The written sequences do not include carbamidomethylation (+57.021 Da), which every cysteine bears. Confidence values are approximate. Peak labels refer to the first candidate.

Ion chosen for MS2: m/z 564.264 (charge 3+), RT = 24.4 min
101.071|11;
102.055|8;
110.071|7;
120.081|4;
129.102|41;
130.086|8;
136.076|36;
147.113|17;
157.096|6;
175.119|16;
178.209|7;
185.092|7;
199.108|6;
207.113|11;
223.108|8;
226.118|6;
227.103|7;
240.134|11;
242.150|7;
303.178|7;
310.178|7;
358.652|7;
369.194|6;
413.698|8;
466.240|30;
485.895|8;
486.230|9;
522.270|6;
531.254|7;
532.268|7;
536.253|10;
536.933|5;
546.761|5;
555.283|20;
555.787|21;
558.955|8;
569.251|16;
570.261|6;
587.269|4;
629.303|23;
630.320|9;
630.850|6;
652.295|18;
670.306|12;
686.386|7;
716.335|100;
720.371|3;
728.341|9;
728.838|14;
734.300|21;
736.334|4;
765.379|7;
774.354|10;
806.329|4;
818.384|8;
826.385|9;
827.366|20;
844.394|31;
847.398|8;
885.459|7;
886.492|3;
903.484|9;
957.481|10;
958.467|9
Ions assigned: 175.119 -> y1, 303.178 -> y2, 466.240 -> y3, 629.303 -> y4, 716.335 -> y5, 844.394 -> y6, 957.481 -> y7, 587.269 -> b5, 734.300 -> b6, 826.385 -> y6-H2O, 827.366 -> y6-NH3, 413.698 -> y6-H2O++, 240.134 -> b2-H2O, 185.092 -> b3-H2O++, 569.251 -> b5-H2O, 670.306 -> b6-CH4SO, 358.652 -> b6-H2O++, 102.055 -> a1, 242.150 -> int(IQ), 101.071 -> Q immonium, 136.076 -> Y immonium, 570.261 -> b5-H2O isotope
Possible sequences:
  EKEEAM[+15.9949]IQSYYQR	0.99
PTMs: oxidation on M6; Elemental formula: C72H111N19O26S; Share of listed intensity explained: 51%; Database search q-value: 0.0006; Observed mass: 1689.770 Da; Termini: one end was not made by the enzyme; Order taken from the database: E1-A5

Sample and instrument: MS instrument: Orbitrap Fusion ETD | fragmentation: HCD. These are synthetic peptides, not a digest.